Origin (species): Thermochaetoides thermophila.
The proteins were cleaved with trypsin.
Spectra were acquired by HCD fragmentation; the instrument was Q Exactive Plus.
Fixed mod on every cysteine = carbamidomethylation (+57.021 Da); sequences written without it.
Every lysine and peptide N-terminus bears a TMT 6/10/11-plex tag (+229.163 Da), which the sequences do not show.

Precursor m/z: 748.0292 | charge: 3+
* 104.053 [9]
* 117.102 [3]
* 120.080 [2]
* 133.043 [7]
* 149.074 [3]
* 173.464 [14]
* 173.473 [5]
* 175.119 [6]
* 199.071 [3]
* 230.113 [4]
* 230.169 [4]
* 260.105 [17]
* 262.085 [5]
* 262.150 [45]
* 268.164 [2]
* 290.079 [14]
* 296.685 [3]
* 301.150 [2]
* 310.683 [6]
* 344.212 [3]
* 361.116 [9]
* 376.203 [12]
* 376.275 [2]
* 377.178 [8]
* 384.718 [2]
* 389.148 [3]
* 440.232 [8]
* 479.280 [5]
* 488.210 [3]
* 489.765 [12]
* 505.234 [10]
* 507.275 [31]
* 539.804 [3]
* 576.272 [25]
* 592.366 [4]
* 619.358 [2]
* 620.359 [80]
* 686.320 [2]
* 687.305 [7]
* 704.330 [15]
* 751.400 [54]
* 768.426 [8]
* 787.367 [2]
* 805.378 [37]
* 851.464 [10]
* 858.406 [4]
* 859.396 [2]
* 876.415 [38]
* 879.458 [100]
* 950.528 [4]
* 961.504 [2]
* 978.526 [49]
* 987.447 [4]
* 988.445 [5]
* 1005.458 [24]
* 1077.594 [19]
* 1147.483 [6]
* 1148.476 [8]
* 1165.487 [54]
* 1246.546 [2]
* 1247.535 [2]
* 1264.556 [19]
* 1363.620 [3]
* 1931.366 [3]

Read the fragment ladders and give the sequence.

For precursor m/z 748.0292 and charge 3+: neutral mass 2241.066 Da.

Series: y; read from: C-terminus; start: water plus a proton (19.018):
y1 175.119: +156.101 = R
y2 262.150: +87.031 = S
y3 377.178: +115.028 = D
y4 505.234: +128.056 = Q
y5 576.272: +71.038 = A
y6 704.330: +128.058 = Q
y7 805.378: +101.048 = T
y8 876.415: +71.037 = A
y9 1005.458: +129.043 = E
y10 1165.487: +160.029 = C(+57.02)
y11 1264.556: +99.069 = V
y12 1363.620: +99.064 = V
From the final y ion to the whole peptide (MH+): 878.45 = residues not identified by this step

In the b series, reading runs from the N-terminus and begins at a proton (1.007):
b1 344.212: +343.205 = N with the terminal +229.16
b2 507.275: +163.063 = Y
b3 620.359: +113.084 = L/I
b4 751.400: +131.041 = M
b5 879.458: +128.058 = Q
b6 978.526: +99.068 = V
b7 1077.594: +99.068 = V

We match the spectrum to NYIMQVVCEATQAQDSR, calculated mass 2241.072 Da. Caveat: nothing in these steps tells L from I.

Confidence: 99%
Annotation: {"Imm-M": 104.053, "Imm-C(cam)": 133.043, "y(1)": 175.119, "int(TQ)": 230.113, "cleaved tag": 230.169, "int(MQ)": 260.105, "int(CE-CO)": 262.085, "y(2)": 262.150, "int(CE)": 290.079, "int(ATQ)": 301.150, "b(1)": 344.212, "int(CEA)": 361.116, "y(3)": 377.178, "int(VCE)": 389.148, "a(2)": 479.280, "y(4)-NH3": 488.210, "y(4)": 505.234, "b(2)": 507.275, "y(5)": 576.272, "a(3)": 592.366, "b(3)": 620.359, "y(6)-H2O": 686.320, "y(6)-NH3": 687.305, "y(6)": 704.330, "b(4)": 751.400, "y(7)-H2O": 787.367, "y(7)": 805.378, "a(5)": 851.464, "y(8)-H2O": 858.406, "y(8)-NH3": 859.396, "y(8)": 876.415, "b(5)": 879.458, "a(6)": 950.528, "b(6)-NH3": 961.504, "b(6)": 978.526, "y(9)-H2O": 987.447, "y(9)": 1005.458, "b(7)": 1077.594, "y(10)-H2O": 1147.483, "y(10)": 1165.487, "y(11)-H2O": 1246.546, "y(11)-NH3": 1247.535, "y(11)": 1264.556, "y(12)": 1363.620}